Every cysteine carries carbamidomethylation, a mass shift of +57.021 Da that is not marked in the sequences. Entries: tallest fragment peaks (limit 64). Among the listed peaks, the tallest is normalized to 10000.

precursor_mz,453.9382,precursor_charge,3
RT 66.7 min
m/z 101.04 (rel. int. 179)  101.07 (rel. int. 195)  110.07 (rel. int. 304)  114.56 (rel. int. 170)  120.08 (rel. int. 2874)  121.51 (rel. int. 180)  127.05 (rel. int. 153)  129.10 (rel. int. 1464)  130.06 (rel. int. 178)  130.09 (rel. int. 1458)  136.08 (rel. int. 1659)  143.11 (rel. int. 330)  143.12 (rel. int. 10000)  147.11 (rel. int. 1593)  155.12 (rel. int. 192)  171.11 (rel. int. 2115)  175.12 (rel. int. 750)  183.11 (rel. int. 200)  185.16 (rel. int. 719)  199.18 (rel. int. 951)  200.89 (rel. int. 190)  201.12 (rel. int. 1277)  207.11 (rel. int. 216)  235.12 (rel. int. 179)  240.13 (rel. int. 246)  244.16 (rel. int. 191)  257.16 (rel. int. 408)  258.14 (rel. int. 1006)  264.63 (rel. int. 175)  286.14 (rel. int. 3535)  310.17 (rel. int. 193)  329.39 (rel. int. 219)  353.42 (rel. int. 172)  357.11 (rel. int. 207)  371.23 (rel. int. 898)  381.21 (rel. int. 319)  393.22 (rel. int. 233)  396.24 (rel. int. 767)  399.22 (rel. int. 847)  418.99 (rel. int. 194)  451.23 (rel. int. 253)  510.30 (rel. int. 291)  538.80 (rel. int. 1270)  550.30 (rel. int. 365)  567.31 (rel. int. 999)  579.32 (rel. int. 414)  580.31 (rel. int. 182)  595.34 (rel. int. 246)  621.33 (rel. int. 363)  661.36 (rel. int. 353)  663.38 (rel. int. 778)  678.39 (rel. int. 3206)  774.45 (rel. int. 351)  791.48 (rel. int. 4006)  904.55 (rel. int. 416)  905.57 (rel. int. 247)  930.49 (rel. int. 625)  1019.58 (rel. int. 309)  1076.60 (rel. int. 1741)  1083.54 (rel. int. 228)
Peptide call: GLIGDIIVRFEK (confidence 99%)
PTMs: none
Precursor error: +0.4 ppm
Share of listed intensity explained: 71%
Cleavages seen: 8 of 11
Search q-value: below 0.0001
Protein: Nucleoside diphosphate kinase (NDK3, B7FR80)
Organism: Phaeodactylum tricornutum
Observed mass: 1358.793 Da
Order not shown by the fragments: G1-L2, R9-E11
What each peak is: 120.08 immonium F, 129.10 y(1)-H2O, 130.09 y(1)-NH3, 143.12 a(2), 147.11 y(1), 171.11 b(2), 258.14 y(2)-H2O, 286.14 internal-IGD, 396.24 y(6)^2, 399.22 internal-LIGD, 510.30 y(8)^2, 538.80 y(9)^2, 579.32 y(4), 595.34 y(10)^2, 661.36 y(5)-NH3, 678.39 y(5), 774.45 y(6)-NH3, 791.48 y(6), 904.55 y(7), 1019.58 y(8), 1076.60 y(9)

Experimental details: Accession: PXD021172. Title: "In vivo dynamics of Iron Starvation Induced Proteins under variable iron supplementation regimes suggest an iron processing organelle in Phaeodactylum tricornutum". The origin of the sample is Phaeodactylum tricornutum. Protein cleavage by trypsin. Mass spectrometer: Q Exactive Plus.